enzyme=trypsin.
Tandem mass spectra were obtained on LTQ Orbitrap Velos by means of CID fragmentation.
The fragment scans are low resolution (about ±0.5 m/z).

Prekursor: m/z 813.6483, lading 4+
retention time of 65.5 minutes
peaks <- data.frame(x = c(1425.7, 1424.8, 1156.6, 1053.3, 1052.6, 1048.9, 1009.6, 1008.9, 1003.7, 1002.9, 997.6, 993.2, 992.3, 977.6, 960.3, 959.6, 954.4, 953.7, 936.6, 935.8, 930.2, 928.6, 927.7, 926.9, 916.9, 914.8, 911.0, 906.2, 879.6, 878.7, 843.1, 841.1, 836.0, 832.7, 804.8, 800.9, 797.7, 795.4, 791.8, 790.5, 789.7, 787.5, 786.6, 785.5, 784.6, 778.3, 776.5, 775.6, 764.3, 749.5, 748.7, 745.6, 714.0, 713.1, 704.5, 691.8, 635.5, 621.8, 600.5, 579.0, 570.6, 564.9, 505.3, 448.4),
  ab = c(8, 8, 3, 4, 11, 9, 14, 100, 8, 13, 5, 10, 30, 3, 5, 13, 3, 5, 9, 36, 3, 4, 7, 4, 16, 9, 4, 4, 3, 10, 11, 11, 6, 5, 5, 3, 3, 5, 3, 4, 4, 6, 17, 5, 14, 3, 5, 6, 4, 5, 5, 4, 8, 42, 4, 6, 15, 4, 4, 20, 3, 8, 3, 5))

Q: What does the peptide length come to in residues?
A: 29 residues long.

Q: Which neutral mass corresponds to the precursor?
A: (m/z − 1.00728) × 4 = 3250.564 Da.

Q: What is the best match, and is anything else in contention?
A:
1. PMFENQTNGHIINALFPQSNAHNIDLMGK	firm

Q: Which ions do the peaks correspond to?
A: y27+++ (1008.9) | y13++ (713.1) | y17++ or b25+++ (935.8) | y18++ (992.3) | b10++ (579.0) | y14++ (786.6) | b11++ (635.5) | b14++ (784.6) | y26+++ (959.6) | b15++ (841.1) | y28+++ (1052.6) | y15++ (843.1) | y16++ or y24+++ (878.7) | y19++ (1048.9) | b16++ (914.8) | y13 isotope (1425.7) | y13 (1424.8) | y4 (448.4) | y7 (790.5) | b4 (505.3) | b10 (1156.6)